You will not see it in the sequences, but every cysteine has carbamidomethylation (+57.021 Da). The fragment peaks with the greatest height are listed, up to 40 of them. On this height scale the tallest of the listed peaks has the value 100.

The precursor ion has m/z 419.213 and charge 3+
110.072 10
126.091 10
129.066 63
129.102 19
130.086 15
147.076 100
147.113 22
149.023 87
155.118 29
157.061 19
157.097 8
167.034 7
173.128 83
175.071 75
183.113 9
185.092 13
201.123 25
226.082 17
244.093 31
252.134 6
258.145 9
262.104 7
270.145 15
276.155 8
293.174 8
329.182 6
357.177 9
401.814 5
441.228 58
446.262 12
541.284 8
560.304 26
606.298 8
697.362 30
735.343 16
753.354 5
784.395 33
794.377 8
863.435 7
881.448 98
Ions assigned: 147.113 (y1 +K), 276.155 (y2 +E), 446.262 (y4 +GL), 560.304 (y5 +N), 697.362 (y6 +H), 784.395 (y7 +S), 881.448 (y8 +P), 441.228 (y8++), 541.284 (y10++ +SL), 175.071 (b2 +SS), 262.104 (b3 +S), 129.102 (y1-H2O), 130.086 (y1-NH3), 258.145 (y2-H2O), 863.435 (y8-H2O), 157.061 (b2-H2O), 244.093 (b3-H2O), 357.177 (b4-H2O), 147.076 (a2), 157.097 (internal PS-CO), 173.128 (internal SL-CO), 183.113 (internal SL-H2O), 185.092 (internal PS), 201.123 (internal SL), 606.298 (internal PSHNGL), 110.072 (H immonium)
Best hit: SSSLPSHNGLEK - 0.99
Molecular formula: C52H86N16O20
Theoretical neutral mass: 1254.6204 Da
Share of listed intensity explained: 73%
Organism: Homo sapiens
Neutral mass: 1254.617 Da
Residues the ladder does not order: G9-L10

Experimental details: Sample species: Homo sapiens. Precursors were fragmented using HCD.